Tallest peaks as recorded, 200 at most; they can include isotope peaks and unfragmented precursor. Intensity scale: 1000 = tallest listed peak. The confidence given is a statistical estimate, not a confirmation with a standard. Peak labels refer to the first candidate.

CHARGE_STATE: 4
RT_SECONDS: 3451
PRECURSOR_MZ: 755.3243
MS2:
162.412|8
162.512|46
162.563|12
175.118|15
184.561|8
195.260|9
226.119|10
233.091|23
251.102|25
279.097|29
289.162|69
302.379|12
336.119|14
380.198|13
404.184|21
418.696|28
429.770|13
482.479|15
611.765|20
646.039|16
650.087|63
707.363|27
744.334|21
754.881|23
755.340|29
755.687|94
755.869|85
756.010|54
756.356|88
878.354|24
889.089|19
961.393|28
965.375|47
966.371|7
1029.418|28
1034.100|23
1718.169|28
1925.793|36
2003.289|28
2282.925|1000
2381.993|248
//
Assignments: y1 at 175.118, internal PAG at 226.119, a2 at 251.102, b2 at 279.097, y2 at 289.162, b3 at 336.119, y3 at 404.184, y10-H2O^2+ at 611.765, y7 at 878.354, y8 at 965.375, y8 isotope at 966.371, y17^2+ at 1029.418, b18 at 1925.793, y20 at 2282.925, y21 at 2381.993
Putative peptide: YDGSTIVPAGHGSDYEEFKSQC(cam)ADDNR (prob. 0.90)
Mods: carbamidomethylation on C22
Formula: C126H184N36O49S
Backbone bonds with an ion: 11 of 26
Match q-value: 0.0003
Source protein: Coactosin-like protein (LOC113118236, A0A6P6RD08)
Protein positions: 31-57
Order taken from the database: Y1-D2, S4-I6, P8-G10, H11-F18, Q21-D24

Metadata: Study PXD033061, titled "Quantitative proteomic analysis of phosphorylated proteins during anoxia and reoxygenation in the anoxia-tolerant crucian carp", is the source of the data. Sample: Carassius carassius. Digestion was done with trypsin. Instrument of acquisition: Q Exactive.